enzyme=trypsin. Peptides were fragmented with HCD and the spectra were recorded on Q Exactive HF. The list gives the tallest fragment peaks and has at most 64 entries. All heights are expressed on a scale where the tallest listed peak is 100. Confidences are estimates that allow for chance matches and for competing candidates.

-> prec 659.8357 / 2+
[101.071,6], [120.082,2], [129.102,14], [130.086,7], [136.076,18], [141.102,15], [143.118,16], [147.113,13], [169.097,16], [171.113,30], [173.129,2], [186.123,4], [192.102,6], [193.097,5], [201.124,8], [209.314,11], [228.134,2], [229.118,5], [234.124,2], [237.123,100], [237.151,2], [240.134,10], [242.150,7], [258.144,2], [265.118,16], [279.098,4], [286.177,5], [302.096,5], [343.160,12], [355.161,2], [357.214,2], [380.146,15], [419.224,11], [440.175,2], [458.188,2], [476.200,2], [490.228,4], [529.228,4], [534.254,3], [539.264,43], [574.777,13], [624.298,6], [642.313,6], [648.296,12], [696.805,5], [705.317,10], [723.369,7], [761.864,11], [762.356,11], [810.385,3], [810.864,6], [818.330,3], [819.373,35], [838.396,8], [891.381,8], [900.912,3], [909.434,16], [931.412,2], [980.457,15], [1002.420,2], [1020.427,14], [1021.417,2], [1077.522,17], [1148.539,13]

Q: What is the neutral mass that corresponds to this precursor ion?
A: Neutral mass = 2 × (m/z − 1.00728) = 1317.657 Da.

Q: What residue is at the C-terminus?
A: It is lysine (K).

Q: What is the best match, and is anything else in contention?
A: AVAPAADGENYIK (confident, 99%)

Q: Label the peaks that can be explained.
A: [(129.102, "y(1)-H2O"), (130.086, "y(1)-NH3"), (136.076, "Imm-Y"), (143.118, "a(2)"), (147.113, "y(1)"), (171.113, "b(2)"), (240.134, "internal APA"), (242.150, "b(3)"), (355.161, "internal PAAD"), (539.264, "y(10)(2+)"), (574.777, "y(11)(2+)"), (723.369, "y(6)"), (838.396, "y(7)"), (909.434, "y(8)"), (1077.522, "y(10)")]